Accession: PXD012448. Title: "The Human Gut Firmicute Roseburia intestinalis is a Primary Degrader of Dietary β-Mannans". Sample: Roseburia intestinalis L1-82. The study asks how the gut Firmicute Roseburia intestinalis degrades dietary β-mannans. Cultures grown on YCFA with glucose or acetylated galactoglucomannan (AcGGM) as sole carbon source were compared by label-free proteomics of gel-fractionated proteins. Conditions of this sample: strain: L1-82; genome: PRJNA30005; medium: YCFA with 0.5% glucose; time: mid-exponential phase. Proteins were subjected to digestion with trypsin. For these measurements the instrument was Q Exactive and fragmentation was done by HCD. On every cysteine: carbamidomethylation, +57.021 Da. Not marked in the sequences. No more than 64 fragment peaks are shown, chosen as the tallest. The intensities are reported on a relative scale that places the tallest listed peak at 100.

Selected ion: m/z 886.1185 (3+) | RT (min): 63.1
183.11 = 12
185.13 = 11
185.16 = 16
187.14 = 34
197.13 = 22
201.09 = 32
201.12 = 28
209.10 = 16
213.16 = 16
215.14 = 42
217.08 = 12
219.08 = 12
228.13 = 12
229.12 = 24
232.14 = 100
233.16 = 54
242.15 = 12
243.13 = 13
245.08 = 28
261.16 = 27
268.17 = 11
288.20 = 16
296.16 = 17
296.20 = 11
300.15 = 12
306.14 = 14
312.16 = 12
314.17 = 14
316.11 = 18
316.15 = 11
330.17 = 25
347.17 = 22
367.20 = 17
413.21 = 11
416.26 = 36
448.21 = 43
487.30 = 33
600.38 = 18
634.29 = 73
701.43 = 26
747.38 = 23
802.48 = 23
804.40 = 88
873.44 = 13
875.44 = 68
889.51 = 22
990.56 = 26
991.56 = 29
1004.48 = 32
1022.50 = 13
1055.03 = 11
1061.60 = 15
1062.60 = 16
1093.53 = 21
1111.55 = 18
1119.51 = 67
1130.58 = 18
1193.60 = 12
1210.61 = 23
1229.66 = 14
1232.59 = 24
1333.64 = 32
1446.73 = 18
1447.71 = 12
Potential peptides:
1. FITGFTGSAGTAVITLDEAGLWTDGR (very high)
Mods: none; Precursor mass error: +5.9 ppm; Cleavages seen: 14 of 25; Protein match: Aminopeptidase (RIL182_03091, C7GEY3); Position in protein: 43-68; Organism: Roseburia intestinalis; Neutral mass: 2655.334 Da
Assigned peaks:
183.11 = 12 [unknown]
185.13 = 11 [unknown]
185.16 = 16 [int VI-CO]
187.14 = 34 [int IT-CO]
197.13 = 22 [int IT-H2O]
201.09 = 32 [int EA]
201.12 = 28 [int LD-CO]
209.10 = 16 [unknown]
213.16 = 16 [int VI]
215.14 = 42 [int IT]
217.08 = 12 [int TD]
219.08 = 12 [unknown]
228.13 = 12 [unknown]
229.12 = 24 [int LD]
232.14 = 100 [y2]
233.16 = 54 [a2]
242.15 = 12 [int AGL]
243.13 = 13 [unknown]
245.08 = 28 [int DE]
261.16 = 27 [b2]
268.17 = 11 [unknown]
288.20 = 16 [unknown]
296.16 = 17 [unknown]
296.20 = 11 [unknown]
300.15 = 12 [unknown]
306.14 = 14 [int TGF]
312.16 = 12 [int TLD-H2O]
314.17 = 14 [unknown]
316.11 = 18 [int DEA]
316.15 = 11 [unknown]
330.17 = 25 [int TLD]
347.17 = 22 [y3]
367.20 = 17 [unknown]
413.21 = 11 [unknown]
416.26 = 36 [unknown]
448.21 = 43 [y4]
487.30 = 33 [unknown]
600.38 = 18 [unknown]
634.29 = 73 [y5]
701.43 = 26 [unknown]
747.38 = 23 [y6]
802.48 = 23 [unknown]
804.40 = 88 [y7]
873.44 = 13 [unknown]
875.44 = 68 [y8]
889.51 = 22 [unknown]
990.56 = 26 [unknown]
991.56 = 29 [unknown]
1004.48 = 32 [y9]
1022.50 = 13 [b11-H2O]
1055.03 = 11 [unknown]
1061.60 = 15 [unknown]
1062.60 = 16 [unknown]
1093.53 = 21 [b12-H2O]
1111.55 = 18 [b12]
1119.51 = 67 [y10]
1130.58 = 18 [unknown]
1193.60 = 12 [unknown]
1210.61 = 23 [b13]
1229.66 = 14 [unknown]
1232.59 = 24 [y11]
1333.64 = 32 [y12]
1446.73 = 18 [y13]
1447.71 = 12 [unknown]